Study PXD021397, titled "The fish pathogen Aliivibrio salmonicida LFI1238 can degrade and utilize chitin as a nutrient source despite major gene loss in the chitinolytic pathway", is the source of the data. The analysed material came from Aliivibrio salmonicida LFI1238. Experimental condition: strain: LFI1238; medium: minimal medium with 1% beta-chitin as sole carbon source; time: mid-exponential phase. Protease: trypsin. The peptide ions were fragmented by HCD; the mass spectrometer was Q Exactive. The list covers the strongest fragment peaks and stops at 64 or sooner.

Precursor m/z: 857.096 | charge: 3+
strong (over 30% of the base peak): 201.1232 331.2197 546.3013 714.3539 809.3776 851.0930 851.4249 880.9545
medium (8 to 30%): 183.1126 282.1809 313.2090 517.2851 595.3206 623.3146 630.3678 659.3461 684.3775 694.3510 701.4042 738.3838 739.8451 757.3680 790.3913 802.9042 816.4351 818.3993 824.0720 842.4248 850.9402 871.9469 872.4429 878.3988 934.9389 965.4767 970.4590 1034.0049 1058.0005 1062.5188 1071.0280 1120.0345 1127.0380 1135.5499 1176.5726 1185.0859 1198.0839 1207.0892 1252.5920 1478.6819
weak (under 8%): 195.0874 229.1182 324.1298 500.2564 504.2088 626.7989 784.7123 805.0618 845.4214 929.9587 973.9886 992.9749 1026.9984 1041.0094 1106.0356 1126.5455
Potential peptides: {"VTVEGHADERGTPEYNIALGERR": "very strong, 99%"}
Modifications: none; Chemical formula: C108H173N35O38; Theoretical neutral mass: 2568.2681 Da; Cleavages seen: 17 of 22; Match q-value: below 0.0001; Protein match: Peptidoglycan-associated lipoprotein (pal, B6EGK4); Measured neutral mass: 2568.266 Da; Residues whose order the peaks leave open: G5-H6, G11-T12, P13-E14, Y15-N16, G20-E21
Explained peaks:
mz,ion
183.11,b2-H2O
195.09,int GH
201.12,b2
229.12,int VE
282.18,b3-H2O
313.21,y2-H2O
324.13,int EGH
331.22,y2
500.26,y4-NH3
504.21,int PEYN
517.29,y4
546.30,y9 2+
595.32,a6
623.31,b6
626.80,b12 2+
630.37,y5
659.35,y11 2+
684.38,y6-NH3
694.35,b7
701.40,y6
738.38,y13 2+
739.85,b14 2+
757.37,y20 3+
790.39,y21 3+
809.38,b8
816.44,y14 2+
824.07,y22 3+
851.09,precursor-H2O 3+
851.42,precursor-NH3 3+
871.95,y15-H2O 2+
872.44,y15-NH3 2+
878.40,b16 2+
880.95,y15 2+
929.96,y16-NH3 2+
934.94,b17 2+
965.48,y17-NH3 2+
970.46,b18 2+
973.99,y17 2+
1027.00,b19 2+
1034.00,y18-NH3 2+
1062.52,y19-NH3 2+
1071.03,y19 2+
1120.03,b21 2+
1126.55,y20-H2O 2+
1127.04,y20-NH3 2+
1135.55,y20 2+
1176.57,y21-NH3 2+
1185.09,y21 2+
1198.08,b22 2+
1252.59,b12
1478.68,b14